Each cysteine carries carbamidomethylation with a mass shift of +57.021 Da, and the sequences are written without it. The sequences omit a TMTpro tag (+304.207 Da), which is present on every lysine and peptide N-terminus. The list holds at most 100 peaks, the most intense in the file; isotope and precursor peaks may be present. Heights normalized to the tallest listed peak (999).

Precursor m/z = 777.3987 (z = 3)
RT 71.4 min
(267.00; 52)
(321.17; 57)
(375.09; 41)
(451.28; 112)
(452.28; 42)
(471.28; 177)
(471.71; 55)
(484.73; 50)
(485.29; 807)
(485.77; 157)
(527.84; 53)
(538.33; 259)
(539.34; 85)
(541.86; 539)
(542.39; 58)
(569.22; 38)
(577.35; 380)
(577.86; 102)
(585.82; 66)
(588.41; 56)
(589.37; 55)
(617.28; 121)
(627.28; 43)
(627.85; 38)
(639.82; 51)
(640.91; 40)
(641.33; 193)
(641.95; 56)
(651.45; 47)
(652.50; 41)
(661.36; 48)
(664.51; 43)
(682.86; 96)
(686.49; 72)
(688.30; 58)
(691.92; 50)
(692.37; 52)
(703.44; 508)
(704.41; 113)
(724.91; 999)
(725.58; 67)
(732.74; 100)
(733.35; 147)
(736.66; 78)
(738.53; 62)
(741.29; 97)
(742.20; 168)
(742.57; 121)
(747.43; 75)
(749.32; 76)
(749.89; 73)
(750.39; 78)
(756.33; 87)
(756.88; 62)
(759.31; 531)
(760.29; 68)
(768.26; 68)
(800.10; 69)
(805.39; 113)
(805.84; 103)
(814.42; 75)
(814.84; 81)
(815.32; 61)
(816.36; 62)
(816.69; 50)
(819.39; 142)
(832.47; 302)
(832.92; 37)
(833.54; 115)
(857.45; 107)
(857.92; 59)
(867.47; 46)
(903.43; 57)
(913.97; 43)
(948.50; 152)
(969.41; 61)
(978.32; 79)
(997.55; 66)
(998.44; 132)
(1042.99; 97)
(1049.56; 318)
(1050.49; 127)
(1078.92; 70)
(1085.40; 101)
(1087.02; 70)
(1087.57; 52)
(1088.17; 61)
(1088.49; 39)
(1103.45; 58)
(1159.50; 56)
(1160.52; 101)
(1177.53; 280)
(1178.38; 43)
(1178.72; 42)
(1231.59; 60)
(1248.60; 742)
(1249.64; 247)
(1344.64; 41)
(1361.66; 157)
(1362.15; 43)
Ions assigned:
- y5+, 617.28
- y7+ +SD, 819.39
- y8+ +E, 948.50
- y9+ +T, 1049.56
- y10+ +Q, 1177.53
- y11+ +A, 1248.60
- y12+ +I, 1361.66
- y13++ +H, 749.89
- y14++ +E, 814.84
- b3+ +ALV, 588.41
- b4+ +D, 703.44
- b5+ +E, 832.47
- b6++ +H, 485.29
- b7++ +I, 541.86
- b8++ +A, 577.35
- b9++ +Q, 641.33
- b10++ +T, 691.92
- b11++ +E, 756.33
- b12++ +S, 800.10
- b13++ +D, 857.45
- b14++ +L, 913.97
- b16++ +EE, 1042.99
- y10-H2O+, 1159.50
- y10-NH3+, 1160.52
- y11-NH3+, 1231.59
- y12-NH3+, 1344.64
- y14-H2O++, 805.39
- b2-H2O+, 471.28
- b10-H2O++, 682.86
- b4+ M+1, 704.41
- y9+ M+1, 1050.49
- y10+ M+1, 1178.38
- y11+ M+1, 1249.64
Interpretation: ALVDEHIAQTESDLEEAR
Estimated probability: 0.99
Close rivals: none close
Error: +0.9 ppm
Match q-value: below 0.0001
Precursor neutral mass: 2329.174 Da
Order taken from the database: A1-V3, A17-R18

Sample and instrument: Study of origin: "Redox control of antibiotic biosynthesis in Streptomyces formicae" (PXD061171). The biological source of the sample is Streptomyces formicae. Recorded for this sample: material: whole-cell biomass; medium: SFM agar; time: 5 days growth. Peptides were generated by digestion with trypsin. Mass spectrometer Orbitrap Eclipse, fragmentation CID. The fragment scans are low resolution (about ±0.5 m/z).